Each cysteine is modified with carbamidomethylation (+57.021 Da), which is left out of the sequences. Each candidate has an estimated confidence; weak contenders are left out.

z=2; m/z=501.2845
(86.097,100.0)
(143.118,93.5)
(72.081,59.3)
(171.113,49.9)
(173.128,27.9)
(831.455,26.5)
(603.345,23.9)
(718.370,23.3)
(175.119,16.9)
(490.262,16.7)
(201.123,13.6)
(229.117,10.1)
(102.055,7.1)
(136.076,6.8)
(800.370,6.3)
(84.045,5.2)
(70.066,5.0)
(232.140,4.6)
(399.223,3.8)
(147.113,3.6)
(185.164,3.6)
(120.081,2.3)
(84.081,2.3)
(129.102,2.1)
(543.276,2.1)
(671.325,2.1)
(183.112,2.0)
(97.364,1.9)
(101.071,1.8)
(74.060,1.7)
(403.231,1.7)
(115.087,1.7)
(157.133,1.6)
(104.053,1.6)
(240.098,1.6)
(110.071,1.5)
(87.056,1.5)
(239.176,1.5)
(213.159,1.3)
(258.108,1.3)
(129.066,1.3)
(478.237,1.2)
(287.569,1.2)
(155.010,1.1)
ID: AVLDISVER (prob. 0.99)
Modifications: none
Chemical formula: C43H76N12O15
Calculated monoisotopic mass: 1000.5553 Da
Precursor error: -0.9 ppm
Cleavages seen: 6 of 8
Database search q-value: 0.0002
Source protein: Arabinose 5-phosphate isomerase GutQ (gutQ, Q8X4S5)
Residues: 136-144
Organism: Escherichia coli
Observed mass: 1000.554 Da
Stretches of unproven order: A1-V2, V7-E8
Peaks accounted for: {"y1": 175.12, "y3": 403.23, "y4": 490.26, "y5": 603.35, "y6": 718.37, "y7": 831.46, "b2": 171.11, "b4": 399.22, "a2": 143.12, "int. IS-CO": 173.13, "int. IS-H2O": 183.11, "int. VL-CO": 185.16, "int. IS": 201.12, "int. VL": 213.16, "int. LD": 229.12, "immonium V": 72.08, "immonium E-H2O": 84.05, "immonium L/I": 86.10, "immonium E": 102.06}

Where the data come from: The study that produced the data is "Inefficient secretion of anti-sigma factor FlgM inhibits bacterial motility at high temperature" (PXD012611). The sample originates from Escherichia coli. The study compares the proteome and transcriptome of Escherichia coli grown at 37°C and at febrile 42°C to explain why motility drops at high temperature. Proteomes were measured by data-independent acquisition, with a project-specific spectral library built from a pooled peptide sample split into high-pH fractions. Experimental condition: run type: fraction series; material: cells; pool: peptides of all growth temperatures (37°C and 42°C); extract: high pH reversed-phase peptide fraction. The enzyme used for digestion was trypsin. Spectra from Q Exactive.